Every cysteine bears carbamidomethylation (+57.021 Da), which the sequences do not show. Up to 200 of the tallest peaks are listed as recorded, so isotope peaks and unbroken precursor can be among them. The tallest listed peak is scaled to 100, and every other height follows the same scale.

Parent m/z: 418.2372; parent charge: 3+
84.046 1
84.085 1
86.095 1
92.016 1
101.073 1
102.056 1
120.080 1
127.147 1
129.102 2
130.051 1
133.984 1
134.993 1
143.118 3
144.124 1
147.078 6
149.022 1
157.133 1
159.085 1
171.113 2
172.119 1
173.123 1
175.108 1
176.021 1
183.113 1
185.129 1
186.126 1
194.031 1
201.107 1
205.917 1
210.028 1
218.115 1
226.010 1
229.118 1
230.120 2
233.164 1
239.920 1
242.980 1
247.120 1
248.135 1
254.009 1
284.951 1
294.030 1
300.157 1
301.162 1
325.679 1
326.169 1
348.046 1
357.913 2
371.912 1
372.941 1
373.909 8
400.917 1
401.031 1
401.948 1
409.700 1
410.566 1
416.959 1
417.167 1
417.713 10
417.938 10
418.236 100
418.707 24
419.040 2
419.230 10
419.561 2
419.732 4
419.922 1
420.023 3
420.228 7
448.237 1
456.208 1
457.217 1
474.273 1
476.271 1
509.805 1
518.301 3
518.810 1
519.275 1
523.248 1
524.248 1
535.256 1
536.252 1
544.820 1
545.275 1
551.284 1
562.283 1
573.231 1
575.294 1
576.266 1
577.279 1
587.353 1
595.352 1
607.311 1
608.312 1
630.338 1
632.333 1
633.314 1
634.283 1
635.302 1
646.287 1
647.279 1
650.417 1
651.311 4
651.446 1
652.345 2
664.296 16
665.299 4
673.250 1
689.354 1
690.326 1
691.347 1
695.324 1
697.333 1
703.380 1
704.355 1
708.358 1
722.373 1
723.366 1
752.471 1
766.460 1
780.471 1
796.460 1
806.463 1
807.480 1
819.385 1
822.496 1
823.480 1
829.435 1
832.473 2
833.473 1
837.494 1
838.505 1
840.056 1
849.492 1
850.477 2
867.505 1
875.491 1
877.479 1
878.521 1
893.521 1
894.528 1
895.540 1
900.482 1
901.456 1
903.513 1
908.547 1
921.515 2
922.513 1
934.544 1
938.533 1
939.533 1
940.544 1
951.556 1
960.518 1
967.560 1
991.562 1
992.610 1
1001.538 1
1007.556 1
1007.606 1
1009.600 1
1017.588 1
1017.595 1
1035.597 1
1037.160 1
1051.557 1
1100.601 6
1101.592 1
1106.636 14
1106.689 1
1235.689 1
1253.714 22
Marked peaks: 147.08 is y(1)+ | 218.12 is y(2)+ | 186.13 is b(2)+ | 780.47 is b(7)+ | 837.49 is b(8)+ | 934.54 is b(9)+ | 1035.60 is b(10)+ | 518.30 is b(10)++ | 1106.64 is b(11)+ | 130.05 is y(1)-NH3+ | 456.21 is y(5)-NH3+ | 420.23 is y(8)-H2O++ | 1017.60 is b(10)-H2O+ | 544.82 is b(11)-H2O++ | 1007.61 is a(10)+ | 84.05 is Imm-E-H2O | 86.10 is Imm-L/I | 101.07 is Imm-Q | 102.06 is Imm-E | 838.51 is b(8)+ M+1
Shortlist:
1) GKPLREVGPTAQ: 0.90
Mods: none | Matched intensity: 12% | Source protein: Oxygen-dependent choline dehydrogenase (betA, C3K3D3) | Position in protein: 556-567 | Taxon: Pseudomonas fluorescens | Measured neutral mass: 1251.690 Da

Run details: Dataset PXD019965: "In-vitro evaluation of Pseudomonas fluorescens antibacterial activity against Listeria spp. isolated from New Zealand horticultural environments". Sample species: Pseudomonas fluorescens. Sample details: material: cells; medium: BHI broth; time: 24 h growth; extract: whole-cell lysate, tryptic digest. The peptides come from proteins digested with trypsin. Which instrument? TripleTOF 6600.